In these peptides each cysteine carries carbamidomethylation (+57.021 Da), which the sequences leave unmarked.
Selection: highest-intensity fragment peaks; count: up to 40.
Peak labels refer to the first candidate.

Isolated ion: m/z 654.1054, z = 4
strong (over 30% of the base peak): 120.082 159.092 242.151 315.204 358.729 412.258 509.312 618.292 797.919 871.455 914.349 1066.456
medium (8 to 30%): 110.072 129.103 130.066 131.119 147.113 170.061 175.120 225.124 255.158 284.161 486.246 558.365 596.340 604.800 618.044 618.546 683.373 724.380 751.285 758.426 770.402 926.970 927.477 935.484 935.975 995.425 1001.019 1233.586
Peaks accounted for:
147.113 → y1
315.204 → y3
412.258 → y4
509.312 → y5
255.158 → y5++
596.340 → y6
683.373 → y7
770.402 → y8
724.380 → y14++
797.919 → y15++
871.455 → y16++
935.484 → y17++
129.103 → b2++
558.365 → b5
926.970 → y17-NH3++
1001.019 → b17-NH3++
120.082 → immonium F
159.092 → immonium W
927.477 → y17-NH3++ 13C
Candidate: KKSTIWQFFSRLFSSSSSPPPAK, 0.99
Chemical formula: C122H185N31O33
Calculated mass: 2612.3751 Da
Precursor error: +6.6 ppm
Bonds covered: 13 of 22
From protein: C-Jun-amino-terminal kinase-interacting protein 3 (MAPK8IP3, Q9UPT6)

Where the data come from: Sample: Homo sapiens. Cleavage enzyme: trypsin. Fragmentation technique: HCD.